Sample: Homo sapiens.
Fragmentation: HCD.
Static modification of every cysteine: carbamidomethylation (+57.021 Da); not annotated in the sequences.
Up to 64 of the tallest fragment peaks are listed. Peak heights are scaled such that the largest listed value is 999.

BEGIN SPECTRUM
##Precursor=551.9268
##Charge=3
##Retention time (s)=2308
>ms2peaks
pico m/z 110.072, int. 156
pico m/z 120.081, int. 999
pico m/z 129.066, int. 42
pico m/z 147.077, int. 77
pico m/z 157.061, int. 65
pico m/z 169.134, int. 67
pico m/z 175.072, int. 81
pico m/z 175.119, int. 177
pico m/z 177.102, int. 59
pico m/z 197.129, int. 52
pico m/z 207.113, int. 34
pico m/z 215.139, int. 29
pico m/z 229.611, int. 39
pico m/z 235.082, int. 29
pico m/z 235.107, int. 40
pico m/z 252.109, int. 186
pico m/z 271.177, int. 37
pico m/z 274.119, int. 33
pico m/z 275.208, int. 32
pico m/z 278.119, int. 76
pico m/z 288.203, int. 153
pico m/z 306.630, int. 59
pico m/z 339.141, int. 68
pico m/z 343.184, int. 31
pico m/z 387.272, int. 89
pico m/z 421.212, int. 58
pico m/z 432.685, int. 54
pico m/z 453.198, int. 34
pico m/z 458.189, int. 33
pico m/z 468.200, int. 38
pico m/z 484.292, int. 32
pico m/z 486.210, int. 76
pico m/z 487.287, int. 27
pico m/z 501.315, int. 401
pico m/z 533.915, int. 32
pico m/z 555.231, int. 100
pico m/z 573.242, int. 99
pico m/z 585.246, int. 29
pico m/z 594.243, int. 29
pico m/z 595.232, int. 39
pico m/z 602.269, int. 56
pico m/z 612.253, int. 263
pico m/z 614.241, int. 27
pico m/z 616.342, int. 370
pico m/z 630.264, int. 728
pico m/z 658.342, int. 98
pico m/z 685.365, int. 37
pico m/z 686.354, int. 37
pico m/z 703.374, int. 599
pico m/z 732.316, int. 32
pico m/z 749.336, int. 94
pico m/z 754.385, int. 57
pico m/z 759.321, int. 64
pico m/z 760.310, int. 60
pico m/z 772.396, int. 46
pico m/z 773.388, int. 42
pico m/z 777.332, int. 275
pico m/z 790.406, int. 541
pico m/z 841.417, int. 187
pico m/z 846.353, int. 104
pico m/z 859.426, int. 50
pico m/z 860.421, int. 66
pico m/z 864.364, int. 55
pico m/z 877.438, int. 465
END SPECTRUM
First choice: HNSFSGFSSSDNVLR, probability 99%
Chemical formula: C70H104N22O25; Monoisotopic mass: 1652.7543 Da; Matched intensity: 86%; Cleavages seen: 13 of 14; Precursor neutral mass: 1652.759 Da; Order not shown by the fragments: H1-N2
Ions assigned: 175.119: y1+, 288.203: y2+, 387.272: y3+, 501.315: y4+, 616.342: y5+, 703.374: y6+, 790.406: y7+, 877.438: y8+, 252.109: b2+, 339.141: b3+, 486.210: b4+, 573.242: b5+, 630.264: b6+, 777.332: b7+, 864.364: b8+, 432.685: b8++, 271.177: y2-NH3+, 484.292: y4-NH3+, 685.365: y6-H2O+, 343.184: y6-H2O++, 772.396: y7-H2O+, 859.426: y8-H2O+, 235.082: b2-NH3+, 468.200: b4-H2O+, 555.231: b5-H2O+, 278.119: b5-H2O++, 612.253: b6-H2O+, 306.630: b6-H2O++, 759.321: b7-H2O+, 760.310: b7-NH3+, 846.353: b8-H2O+, 602.269: a6+, 749.336: a7+, 147.077: int. SS-CO, 157.061: int. SS-H2O, 175.072: int. SS, 207.113: int. SF-CO, 235.107: int. SF, 110.072: Imm-H, 120.081: Imm-F